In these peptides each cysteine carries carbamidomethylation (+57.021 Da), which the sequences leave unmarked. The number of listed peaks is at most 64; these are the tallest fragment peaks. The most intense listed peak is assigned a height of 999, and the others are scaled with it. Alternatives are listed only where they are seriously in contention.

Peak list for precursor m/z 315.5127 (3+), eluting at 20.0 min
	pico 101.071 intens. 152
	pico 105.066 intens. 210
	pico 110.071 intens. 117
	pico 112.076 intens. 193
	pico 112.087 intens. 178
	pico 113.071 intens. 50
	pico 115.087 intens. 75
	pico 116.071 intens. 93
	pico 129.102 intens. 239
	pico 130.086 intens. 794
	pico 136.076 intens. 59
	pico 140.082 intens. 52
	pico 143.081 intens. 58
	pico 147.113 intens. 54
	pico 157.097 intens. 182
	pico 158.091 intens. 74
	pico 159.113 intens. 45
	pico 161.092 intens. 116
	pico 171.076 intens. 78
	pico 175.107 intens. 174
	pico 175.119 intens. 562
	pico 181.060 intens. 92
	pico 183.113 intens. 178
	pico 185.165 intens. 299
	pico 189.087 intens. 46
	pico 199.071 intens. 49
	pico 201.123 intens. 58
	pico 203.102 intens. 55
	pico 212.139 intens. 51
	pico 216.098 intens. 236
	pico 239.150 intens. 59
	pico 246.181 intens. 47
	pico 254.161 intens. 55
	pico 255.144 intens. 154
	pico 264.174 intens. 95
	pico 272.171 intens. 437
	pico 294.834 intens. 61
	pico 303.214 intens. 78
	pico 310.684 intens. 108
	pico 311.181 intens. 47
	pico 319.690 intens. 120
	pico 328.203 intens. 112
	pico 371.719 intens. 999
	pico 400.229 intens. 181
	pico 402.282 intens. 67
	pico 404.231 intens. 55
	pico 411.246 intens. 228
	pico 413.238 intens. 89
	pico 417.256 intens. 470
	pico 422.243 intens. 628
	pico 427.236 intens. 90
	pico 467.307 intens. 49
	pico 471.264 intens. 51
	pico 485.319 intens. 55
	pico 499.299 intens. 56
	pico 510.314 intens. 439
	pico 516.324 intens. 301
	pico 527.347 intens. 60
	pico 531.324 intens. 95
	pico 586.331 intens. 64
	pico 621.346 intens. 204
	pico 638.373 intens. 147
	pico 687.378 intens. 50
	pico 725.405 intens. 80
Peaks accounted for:
101.071	imm Q
112.087	imm R-17
158.091	y1-17
161.092	internal TS-28
171.076	internal TS-18
175.107	a2
175.119	y1
189.087	internal TS
203.102	b2
216.098	internal SQ
254.161	y2-18
255.144	y2-17
264.174	y4^2
272.171	y2
319.690	y5-17^2
328.203	y5^2
371.719	y6^2
411.246	y3-17
413.238	y7-18^2
422.243	y7^2
471.264	internal SQVR
510.314	y4-17
638.373	y5-17
725.405	y6-17
Putative peptide: TTSQVRPR [firm, 99%]
Monoisotopic mass: 943.5199 Da | Explained intensity: 51% | Backbone bonds with an ion: 6 of 7 | Measured neutral mass: 943.516 Da | Order not shown by the fragments: V5-R6

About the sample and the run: Species listed for the study: Mycobacterium tuberculosis and Homo sapiens. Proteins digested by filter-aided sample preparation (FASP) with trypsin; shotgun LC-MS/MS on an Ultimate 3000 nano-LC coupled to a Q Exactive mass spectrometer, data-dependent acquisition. The sample: material: blood plasma; extract: FASP tryptic digest. Cleavage enzyme: trypsin. Instrument = Q Exactive; fragmentation = HCD.